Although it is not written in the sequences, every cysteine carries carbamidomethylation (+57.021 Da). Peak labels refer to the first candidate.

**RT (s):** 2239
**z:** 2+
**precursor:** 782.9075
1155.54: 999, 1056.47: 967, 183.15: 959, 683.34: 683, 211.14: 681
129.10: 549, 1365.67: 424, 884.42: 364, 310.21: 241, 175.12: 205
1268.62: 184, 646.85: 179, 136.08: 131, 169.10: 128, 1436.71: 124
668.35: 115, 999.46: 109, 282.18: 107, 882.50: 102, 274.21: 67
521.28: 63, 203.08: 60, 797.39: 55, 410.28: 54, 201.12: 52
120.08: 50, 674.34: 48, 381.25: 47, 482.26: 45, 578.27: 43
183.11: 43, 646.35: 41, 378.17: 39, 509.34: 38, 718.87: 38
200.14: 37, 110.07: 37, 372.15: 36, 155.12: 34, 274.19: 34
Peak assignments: 120.08 Imm-F, 169.10 internal AP, 175.12 y1, 183.11 b2-17, 183.15 internal PI-28, 200.14 b2, 211.14 internal PI, 282.18 internal API, 310.21 internal PIV, 381.25 internal APIV, 410.28 b4, 482.26 internal PIVGD, 509.34 b5, 521.28 y5, 578.27 y11^2, 668.35 y6, 674.34 y13-18^2, 683.34 y13^2, 718.87 y14^2, 797.39 y7, 884.42 y8, 999.46 y9, 1056.47 y10, 1155.54 y11, 1268.62 y12, 1365.67 y13, 1436.71 y14
Best hit: KAPIVGDSEFGAAFR
Conf.: firm
Close rivals: -
Chemical formula: C71H109N19O21
Calculated mass: 1563.8045 Da
Precursor mass error: -2.6 ppm
Explained intensity: 83%
Bond coverage: 11 of 14
Organism: Myxococcus xanthus
Residues whose order the peaks leave open: G11-F14

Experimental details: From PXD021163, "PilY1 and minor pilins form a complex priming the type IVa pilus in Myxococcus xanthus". The sample was taken from Myxococcus xanthus DK 1622. Experimental condition: strain: DK1622 derivative. Cleaved with trypsin. Spectra from Q Exactive.